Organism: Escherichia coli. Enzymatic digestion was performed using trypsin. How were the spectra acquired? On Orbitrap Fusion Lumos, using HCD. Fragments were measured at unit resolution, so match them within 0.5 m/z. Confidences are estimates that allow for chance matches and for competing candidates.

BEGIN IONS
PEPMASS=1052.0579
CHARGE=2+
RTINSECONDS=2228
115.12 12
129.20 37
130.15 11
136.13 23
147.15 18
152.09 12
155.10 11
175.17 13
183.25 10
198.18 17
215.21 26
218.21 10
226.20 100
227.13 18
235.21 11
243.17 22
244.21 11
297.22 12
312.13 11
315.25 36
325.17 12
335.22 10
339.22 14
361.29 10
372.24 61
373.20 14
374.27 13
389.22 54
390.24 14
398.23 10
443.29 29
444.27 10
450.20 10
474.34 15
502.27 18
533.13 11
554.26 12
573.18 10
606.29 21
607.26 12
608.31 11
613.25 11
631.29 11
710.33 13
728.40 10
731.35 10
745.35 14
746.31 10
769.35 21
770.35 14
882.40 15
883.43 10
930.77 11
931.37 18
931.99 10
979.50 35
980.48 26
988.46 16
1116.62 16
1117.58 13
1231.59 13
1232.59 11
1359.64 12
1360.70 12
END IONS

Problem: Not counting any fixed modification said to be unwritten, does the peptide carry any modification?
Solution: No modifications to list.

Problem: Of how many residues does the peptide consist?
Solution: The peptide has 18 residues.

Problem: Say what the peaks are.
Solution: 147.15 (y1 +K); 218.21 (y2 +A); 315.25 (y3 +P); 372.24 (y4 +G); 443.29 (y5 +A); 606.29 (y6 +Y); 769.35 (y7 +Y); 882.40 (y8 +I); 979.50 (y9 +P); 1116.62 (y10 +H); 1231.59 (y11 +D); 1359.64 (y12 +K); 243.17 (b2 +EL); 631.29 (b5 +PQY); 129.20 (y1-H2O); 297.22 (y3-H2O); 450.20 (b4-H2O); 613.25 (b5-H2O); 215.21 (a2); 312.13 (a3); 136.13 (imm Y); 373.20 (y4 isotope); 444.27 (y5 isotope); 883.43 (y8 isotope); 980.48 (y9 isotope); 1117.58 (y10 isotope); 1232.59 (y11 isotope); 1360.70 (y12 isotope)

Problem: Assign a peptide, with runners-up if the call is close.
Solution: ELPQYIKDHPIYYAGPAK (0.90)

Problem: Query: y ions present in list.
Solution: y1, y2, y3, y4, y5, y6, y7, y8, y9, y10, y11 and y12.

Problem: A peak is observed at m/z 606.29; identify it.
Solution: Peak m/z 606.29 -> y6: the last 6 residues (YAGPAK), charge 1+.